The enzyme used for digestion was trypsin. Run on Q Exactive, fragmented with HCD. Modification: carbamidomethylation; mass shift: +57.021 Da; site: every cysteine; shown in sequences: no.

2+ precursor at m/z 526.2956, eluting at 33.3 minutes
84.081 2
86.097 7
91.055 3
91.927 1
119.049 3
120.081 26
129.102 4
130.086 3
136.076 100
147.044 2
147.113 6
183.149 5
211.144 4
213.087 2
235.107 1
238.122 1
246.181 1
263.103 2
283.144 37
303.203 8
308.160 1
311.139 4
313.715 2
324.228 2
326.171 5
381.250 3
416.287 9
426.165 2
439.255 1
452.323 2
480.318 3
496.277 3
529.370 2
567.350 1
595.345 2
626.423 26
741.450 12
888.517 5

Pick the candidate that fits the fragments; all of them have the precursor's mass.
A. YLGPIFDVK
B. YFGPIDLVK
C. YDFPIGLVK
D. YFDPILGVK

D
Matched ions (b and y): 3 for A, 5 for B, 8 for C and 11 for D.

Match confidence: almost certain
Peaks accounted for:
84.081  imm(K-NH3)
86.097  imm(L/I)
120.081  imm(F)
129.102  y1-H2O
130.086  y1-NH3
136.076  imm(Y)
147.113  y1
183.149  PI-CO internal
211.144  PI internal
213.087  DP internal
235.107  FD-CO internal
246.181  y2
263.103  FD internal
283.144  a2
303.203  y3
311.139  b2
313.715  y6 2+
324.228  PIL internal
326.171  DPI internal
381.250  PILG internal
416.287  y4
426.165  b3
439.255  DPIL internal
480.318  PILGV internal
529.370  y5
626.423  y6
741.450  y7
888.517  y8